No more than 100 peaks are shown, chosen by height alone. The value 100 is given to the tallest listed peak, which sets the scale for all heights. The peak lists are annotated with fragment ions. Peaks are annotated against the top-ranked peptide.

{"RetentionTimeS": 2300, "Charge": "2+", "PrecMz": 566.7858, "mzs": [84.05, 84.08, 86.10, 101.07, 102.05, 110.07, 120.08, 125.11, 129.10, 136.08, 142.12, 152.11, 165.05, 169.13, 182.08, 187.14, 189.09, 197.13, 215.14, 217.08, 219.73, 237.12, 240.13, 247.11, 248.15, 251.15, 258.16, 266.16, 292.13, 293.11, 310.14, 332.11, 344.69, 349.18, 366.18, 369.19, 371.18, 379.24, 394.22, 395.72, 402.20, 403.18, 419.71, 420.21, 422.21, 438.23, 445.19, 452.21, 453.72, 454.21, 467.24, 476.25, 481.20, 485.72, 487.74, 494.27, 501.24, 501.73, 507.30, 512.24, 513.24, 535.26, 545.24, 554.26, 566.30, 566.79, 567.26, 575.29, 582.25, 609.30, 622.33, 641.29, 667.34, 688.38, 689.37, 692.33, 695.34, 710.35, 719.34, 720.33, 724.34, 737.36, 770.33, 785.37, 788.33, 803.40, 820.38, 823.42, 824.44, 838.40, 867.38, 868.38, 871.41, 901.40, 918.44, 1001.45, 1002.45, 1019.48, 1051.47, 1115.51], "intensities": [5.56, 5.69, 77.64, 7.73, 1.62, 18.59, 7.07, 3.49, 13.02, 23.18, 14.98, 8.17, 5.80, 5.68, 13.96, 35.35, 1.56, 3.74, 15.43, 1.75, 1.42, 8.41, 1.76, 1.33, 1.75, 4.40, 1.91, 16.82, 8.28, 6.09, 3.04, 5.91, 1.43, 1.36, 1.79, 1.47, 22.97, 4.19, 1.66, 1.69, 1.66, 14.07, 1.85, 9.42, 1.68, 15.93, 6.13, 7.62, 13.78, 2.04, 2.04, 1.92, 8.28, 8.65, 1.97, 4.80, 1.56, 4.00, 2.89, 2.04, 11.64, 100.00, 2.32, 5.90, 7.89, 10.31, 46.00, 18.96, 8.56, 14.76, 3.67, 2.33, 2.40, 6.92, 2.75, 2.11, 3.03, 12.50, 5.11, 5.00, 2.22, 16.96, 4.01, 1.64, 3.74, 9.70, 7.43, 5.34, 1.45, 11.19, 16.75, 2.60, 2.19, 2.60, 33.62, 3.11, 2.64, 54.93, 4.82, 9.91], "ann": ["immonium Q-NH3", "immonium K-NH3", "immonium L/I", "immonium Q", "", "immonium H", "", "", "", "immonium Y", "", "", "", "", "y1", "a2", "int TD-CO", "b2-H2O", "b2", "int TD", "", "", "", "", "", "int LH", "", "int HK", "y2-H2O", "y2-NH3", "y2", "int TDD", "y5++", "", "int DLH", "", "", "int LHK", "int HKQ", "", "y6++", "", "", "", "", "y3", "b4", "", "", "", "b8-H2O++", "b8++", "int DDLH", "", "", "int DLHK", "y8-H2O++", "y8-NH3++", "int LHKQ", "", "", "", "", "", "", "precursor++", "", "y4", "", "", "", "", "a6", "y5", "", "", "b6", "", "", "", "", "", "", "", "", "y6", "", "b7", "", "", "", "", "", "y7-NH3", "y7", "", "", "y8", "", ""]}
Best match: LTDDLHKQY (confidence 99%)
Modified residues: none
Error: +0.9 ppm
Matched intensity: 49%
Backbone bonds with an ion: 8 of 8
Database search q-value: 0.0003
Source protein: Chromodomain-helicase-DNA-binding protein 1 (CHD1, O14646)
Precursor neutral mass: 1131.557 Da
Stretches of unproven order: none
Probable co-eluting peptide: TYPEESRSY, 2+, precursor 566.25. Ions: 512.24 y4; 641.29 y5; 770.33 y6; 867.38 y7

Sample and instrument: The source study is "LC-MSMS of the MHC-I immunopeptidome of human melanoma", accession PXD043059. Species of origin: Homo sapiens. The sample: extract: MHC class I immunoprecipitated peptides. These peptides were analyzed without prior protease digestion. Acquisition instrument: orbitrap.